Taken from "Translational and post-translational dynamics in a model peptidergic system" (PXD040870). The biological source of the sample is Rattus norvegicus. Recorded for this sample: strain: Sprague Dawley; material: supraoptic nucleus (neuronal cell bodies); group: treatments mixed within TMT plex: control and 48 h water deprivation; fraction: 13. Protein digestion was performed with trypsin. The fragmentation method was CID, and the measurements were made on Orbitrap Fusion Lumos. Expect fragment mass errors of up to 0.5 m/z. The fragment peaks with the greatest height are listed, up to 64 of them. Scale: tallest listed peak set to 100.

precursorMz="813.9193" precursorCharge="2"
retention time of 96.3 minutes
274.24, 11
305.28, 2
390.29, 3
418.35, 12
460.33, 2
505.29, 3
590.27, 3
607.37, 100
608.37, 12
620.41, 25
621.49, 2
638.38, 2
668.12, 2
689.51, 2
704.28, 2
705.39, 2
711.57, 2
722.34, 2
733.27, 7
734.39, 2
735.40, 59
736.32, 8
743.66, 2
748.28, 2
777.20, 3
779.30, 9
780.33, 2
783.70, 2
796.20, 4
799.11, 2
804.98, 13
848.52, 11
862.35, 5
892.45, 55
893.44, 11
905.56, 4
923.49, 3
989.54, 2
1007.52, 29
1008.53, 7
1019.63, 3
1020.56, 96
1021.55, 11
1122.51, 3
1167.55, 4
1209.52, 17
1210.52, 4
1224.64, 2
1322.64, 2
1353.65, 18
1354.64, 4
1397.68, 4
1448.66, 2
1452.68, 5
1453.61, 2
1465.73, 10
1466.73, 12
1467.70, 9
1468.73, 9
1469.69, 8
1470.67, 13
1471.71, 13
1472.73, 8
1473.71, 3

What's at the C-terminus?
R = arginine.

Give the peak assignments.
274.24 = y2, 460.33 = y4, 607.37 = y5, 722.34 = y6, 779.30 = y7, 892.45 = y8, 1007.52 = y9, 1122.51 = y10, 1209.52 = y11, 418.35 = b1, 505.29 = b2, 620.41 = b3, 735.40 = b4, 848.52 = b5, 905.56 = b6, 1020.56 = b7, 1167.55 = b8, 1224.64 = b9, 1353.65 = b10, 1452.68 = b11, 590.27 = y5-NH3, 705.39 = y6-NH3, 989.54 = y9-H2O, 804.98 = parent-H2O++, 608.37 = y5 iso1, 621.49 = b3 iso1, 736.32 = b4 iso1, 780.33 = y7 iso1, 893.44 = y8 iso1, 1008.53 = y9 iso1, 1021.55 = b7 iso1, 1210.52 = y11 iso1, 1354.64 = b10 iso1, 1453.61 = b11 iso1

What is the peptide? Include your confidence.
[TMTpro]-LSDDIGDFGEVR (firm)

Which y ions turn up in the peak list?
y2, y4, y5, y6, y7, y8, y9, y10 and y11.

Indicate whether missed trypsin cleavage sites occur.
The peptide contains none.

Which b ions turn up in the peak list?
b1, b2, b3, b4, b5, b6, b7, b8, b9, b10 and b11.

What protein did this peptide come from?
Sodium- and chloride-dependent glycine transporter 1 (Slc6a9, P28572), residues 208 to 219.